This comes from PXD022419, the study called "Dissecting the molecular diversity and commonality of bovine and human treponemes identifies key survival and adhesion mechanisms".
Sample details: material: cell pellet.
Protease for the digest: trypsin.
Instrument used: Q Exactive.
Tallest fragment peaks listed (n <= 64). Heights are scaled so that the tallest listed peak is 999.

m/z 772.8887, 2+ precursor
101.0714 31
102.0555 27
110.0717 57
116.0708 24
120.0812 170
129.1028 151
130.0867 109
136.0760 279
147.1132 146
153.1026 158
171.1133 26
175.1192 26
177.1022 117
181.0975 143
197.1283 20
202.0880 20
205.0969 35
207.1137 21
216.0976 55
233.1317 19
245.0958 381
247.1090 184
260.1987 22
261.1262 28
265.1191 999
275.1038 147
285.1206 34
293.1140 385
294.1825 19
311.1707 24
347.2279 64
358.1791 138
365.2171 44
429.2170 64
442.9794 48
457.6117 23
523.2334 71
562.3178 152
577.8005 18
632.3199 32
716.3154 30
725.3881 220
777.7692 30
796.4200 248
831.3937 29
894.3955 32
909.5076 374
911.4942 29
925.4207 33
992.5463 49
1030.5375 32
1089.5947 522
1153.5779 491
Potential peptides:
#1 EYVPM[Oxidation]LAYSQSIK 99%
Molecular formula: C70H109N15O22S | Monoisotopic mass: 1543.7592 Da | Intensity explained: 77% | Bonds covered: 9 of 12 | Source protein: Phosphopentomutase (deoB, A0AAE6M909) | Measured neutral mass: 1543.763 Da
Fragment assignments:
a2 265.12
y10-CH4SO 1089.59
y10 1153.58
b2 293.11
internal PM[Oxidation] 245.10
y8 909.51
imm(Y) 136.08
y7 796.42
y6 725.39
y5 562.32
y1-H2O 129.10
b2-H2O 275.10
y1 147.11
internal PM[Oxidation]L 358.18
y1-NH3 130.09
y3 347.23
internal PM[Oxidation]LA 429.22
internal SQ 216.10
y9-CH4SO 992.55
imm(Q) 101.07
internal M[Oxidation]L 261.13
a1 102.06
y2 260.20
internal VP 197.13
internal M[Oxidation]L-CO 233.13